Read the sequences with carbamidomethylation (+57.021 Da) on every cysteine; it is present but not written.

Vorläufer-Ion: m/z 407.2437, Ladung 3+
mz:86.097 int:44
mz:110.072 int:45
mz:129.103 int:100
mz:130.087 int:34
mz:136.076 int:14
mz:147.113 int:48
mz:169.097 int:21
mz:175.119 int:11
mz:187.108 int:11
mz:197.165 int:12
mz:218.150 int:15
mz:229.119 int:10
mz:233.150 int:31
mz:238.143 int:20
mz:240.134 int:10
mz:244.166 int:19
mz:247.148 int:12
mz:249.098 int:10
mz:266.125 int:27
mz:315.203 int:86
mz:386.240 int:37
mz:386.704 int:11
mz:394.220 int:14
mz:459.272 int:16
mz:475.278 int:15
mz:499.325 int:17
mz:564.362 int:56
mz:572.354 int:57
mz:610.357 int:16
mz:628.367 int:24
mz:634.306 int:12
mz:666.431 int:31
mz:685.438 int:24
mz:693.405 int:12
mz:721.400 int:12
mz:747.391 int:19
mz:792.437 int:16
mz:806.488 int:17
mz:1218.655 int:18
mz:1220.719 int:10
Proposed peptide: HQKVVEIAPAK (prob. 0.99)
Modified residues: none | Calculated monoisotopic mass: 1218.7085 Da | Precursor mass error: +0.7 ppm | Explained intensity: 62% | Cleavages seen: 9 of 10 | Source protein: Pyruvate carboxylase (SMACR_05967, A0A8S8ZUM7) | Location: 258-268 | Observed mass: 1218.709 Da
Fragment matches: 147.11: y(1), 218.15: y(2), 315.20: y(3), 386.24: y(4), 499.33: y(5), 628.37: y(6), 266.13: b(2), 394.22: b(3), 247.15: b(4)++, 721.40: b(6), 129.10: y(1)-H2O, 130.09: y(1)-NH3, 610.36: y(6)-H2O, 249.10: b(2)-NH3, 475.28: b(4)-H2O, 238.14: b(4)-H2O++, 693.41: a(6), 169.10: internal-AP, 229.12: internal-VE, 240.13: internal-APA, 86.10: imm(L/I), 110.07: imm(H)

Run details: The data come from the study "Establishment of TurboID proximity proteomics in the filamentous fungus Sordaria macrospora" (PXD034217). Organism of origin: Sordaria macrospora. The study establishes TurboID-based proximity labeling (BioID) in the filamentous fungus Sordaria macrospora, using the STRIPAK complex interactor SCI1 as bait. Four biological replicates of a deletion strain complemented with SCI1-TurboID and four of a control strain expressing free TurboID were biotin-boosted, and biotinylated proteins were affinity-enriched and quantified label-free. Sample conditions: material: mycelium; medium: Sordaria Westergaard's medium with 50 nM biotin and 40 mg/L arginine; time: 4 days growth; treatment: biotin boost 10 µM, 30 min; extract: biotin affinity purification (Strep-Tactin). Proteolysis was carried out with trypsin. MS instrument: Q Exactive HF. Where isotope peaks gave a fragment's charge, it was converted to its singly charged m/z.